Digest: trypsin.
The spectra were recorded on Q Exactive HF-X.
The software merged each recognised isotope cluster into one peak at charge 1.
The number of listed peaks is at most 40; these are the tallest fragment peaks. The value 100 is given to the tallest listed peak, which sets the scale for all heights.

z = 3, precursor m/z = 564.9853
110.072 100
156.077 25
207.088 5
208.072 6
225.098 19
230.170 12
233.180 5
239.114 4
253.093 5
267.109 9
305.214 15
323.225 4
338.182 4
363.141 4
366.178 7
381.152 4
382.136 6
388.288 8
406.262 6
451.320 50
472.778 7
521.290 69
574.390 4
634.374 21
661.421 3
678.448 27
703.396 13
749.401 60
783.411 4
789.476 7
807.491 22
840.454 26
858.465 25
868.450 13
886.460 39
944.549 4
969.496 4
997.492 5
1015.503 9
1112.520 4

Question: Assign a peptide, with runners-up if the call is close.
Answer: {"[+304.2071]-TDLN[+0.9840]HENLK[+304.2071]": "firm, 99%"}

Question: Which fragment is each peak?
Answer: 110.072 Imm-H; 225.098 internal N[+0.9840]H-CO; 239.114 internal HE-CO; 253.093 internal N[+0.9840]H; 267.109 internal HE; 305.214 tag ion; 363.141 internal HEN-H2O; 366.178 internal LN[+0.9840]H; 381.152 internal HEN; 382.136 internal N[+0.9840]HE; 406.262 b1; 451.320 y1; 472.778 y5 2+; 521.290 b2; 634.374 b3; 661.421 y3-NH3; 678.448 y3; 749.401 b4; 789.476 y4-H2O; 807.491 y4; 858.465 a5; 868.450 b5-H2O; 886.460 b5; 944.549 y5; 997.492 b6-H2O; 1015.503 b6; 1112.520 b7-NH3

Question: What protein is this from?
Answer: Creatine kinase M-type (CKM, P06732), residues 108 to 116.

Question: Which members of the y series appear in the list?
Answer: y1, y3, y4 and y5.

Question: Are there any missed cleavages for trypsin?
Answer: No.